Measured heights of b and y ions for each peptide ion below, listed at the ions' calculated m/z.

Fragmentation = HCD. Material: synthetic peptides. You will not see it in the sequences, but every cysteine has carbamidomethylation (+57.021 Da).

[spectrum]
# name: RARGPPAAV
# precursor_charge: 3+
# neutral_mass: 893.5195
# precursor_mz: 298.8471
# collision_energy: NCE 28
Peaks
118.086 [53] (y1)
189.123 [11] (y2)
221.138 [8] (b4 2+)
269.664 [30] (b5 2+)
318.190 [41] (b6 2+)
353.709 [100] (b7 2+)
389.228 [25] (b8 2+)
635.374 [10] (b6)
706.411 [18] (b7)

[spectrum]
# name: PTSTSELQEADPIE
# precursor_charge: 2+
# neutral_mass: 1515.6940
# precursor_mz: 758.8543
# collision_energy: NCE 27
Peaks
148.060 [14] (y1)
199.108 [2] (b2)
261.145 [18] (y2)
358.197 [100] (y3)
387.187 [3] (b4)
473.224 [21] (y4)
474.219 [5] (b5)
544.261 [3] (y5)
603.262 [18] (b6)
673.304 [14] (y6)
716.346 [19] (b7)
801.362 [4] (y7)
844.405 [24] (b8)
914.447 [4] (y8)
973.447 [14] (b9)
1044.484 [14] (b10)
1159.511 [84] (b11)

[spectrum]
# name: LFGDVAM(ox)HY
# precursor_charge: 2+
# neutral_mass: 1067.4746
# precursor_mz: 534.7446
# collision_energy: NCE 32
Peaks
182.081 [15] (y1)
261.160 [27] (b2)
318.181 [3] (b3)
318.644 [1] (y5 2+)
319.140 [60] (y2)
433.208 [4] (b4)
466.175 [17] (y3)
478.203 [4] (y8 2+)
537.213 [25] (y4)
636.281 [22] (y5)
751.308 [12] (y6)
808.329 [100] (y7)
955.398 [35] (y8)

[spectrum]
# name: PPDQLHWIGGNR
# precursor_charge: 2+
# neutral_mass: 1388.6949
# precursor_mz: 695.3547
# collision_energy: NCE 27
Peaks
175.119 [11] (y1)
310.140 [13] (b3)
403.205 [20] (y4)
438.198 [10] (b4)
516.289 [18] (y5)
540.789 [2] (y9 2+)
551.277 [14] (b10 2+)
551.282 [14] (b5)
598.302 [25] (y10 2+)
646.828 [100] (y11 2+)
688.341 [16] (b6)
702.368 [27] (y6)
839.427 [35] (y7)
874.421 [8] (b7)
952.511 [8] (y8)
987.505 [11] (b8)
1080.570 [10] (y9)
1195.597 [11] (y10)
1215.591 [3] (b11)
1292.649 [12] (y11)